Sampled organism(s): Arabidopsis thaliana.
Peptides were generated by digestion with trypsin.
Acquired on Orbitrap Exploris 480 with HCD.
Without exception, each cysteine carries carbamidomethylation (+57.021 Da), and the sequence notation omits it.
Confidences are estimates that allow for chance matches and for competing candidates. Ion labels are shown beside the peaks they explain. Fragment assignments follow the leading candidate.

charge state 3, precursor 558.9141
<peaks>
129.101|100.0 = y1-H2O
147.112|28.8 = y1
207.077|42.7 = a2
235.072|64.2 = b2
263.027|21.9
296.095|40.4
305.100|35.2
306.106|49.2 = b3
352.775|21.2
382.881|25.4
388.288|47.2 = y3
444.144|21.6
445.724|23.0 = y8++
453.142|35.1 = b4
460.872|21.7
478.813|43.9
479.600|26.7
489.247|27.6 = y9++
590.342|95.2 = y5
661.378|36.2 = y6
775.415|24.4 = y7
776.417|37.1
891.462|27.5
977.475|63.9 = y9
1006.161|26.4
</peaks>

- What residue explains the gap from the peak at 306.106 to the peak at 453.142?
  The gap comes to 147.036. The residue that fits is methionine (M) with oxidation, residue mass 147.035.

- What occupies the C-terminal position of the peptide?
  Residue: lysine (K).

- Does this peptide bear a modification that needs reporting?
  Yes, oxidation on M1 and oxidation on M4.

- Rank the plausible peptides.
  M(ox)SAM(ox)SSASDNASDLKK
Certainty: confident, 99%
Runners-up: n/a

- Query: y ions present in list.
  y1, y3, y5, y6, y7, y8 and y9.

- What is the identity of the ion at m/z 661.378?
  m/z 661.378, ion y6, the last 6 residues (ASDLKK), charge 1+.

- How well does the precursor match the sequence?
  The error is -1.9 ppm relative to the theoretical m/z of 558.9152.

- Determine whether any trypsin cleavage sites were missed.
  1 missed: after K15.